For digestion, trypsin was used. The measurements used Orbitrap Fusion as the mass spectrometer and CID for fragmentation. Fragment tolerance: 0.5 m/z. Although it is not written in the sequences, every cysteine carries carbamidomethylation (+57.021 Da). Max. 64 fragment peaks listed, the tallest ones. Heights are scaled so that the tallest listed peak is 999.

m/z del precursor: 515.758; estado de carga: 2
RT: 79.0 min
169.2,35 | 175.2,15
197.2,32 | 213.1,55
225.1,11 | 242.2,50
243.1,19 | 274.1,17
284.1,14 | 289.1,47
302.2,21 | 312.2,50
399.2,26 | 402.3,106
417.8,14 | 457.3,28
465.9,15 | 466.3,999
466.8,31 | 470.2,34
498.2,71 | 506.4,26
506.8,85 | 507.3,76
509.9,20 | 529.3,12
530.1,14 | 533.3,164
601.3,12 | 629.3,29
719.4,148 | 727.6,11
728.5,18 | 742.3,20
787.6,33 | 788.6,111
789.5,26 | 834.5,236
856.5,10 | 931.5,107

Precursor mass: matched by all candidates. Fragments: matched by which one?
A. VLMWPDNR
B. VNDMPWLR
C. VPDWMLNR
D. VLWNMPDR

Best fit: C
Looking at matched b and y ions, we get 8 for A, 4 for B, 15 for C and 6 for D.

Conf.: 99%
Fragment assignments: {"y7^2+": 466.3, "y6": 834.5, "y4": 533.3, "y5": 719.4, "y7": 931.5, "y3": 402.3, "parent-H2O^2+": 506.8, "b4": 498.2, "b3": 312.2, "y2": 289.1, "a2": 169.2, "a4": 470.2, "b2": 197.2, "b5": 629.3, "y7-H2O^2+": 457.3, "b6": 742.3, "y1": 175.2}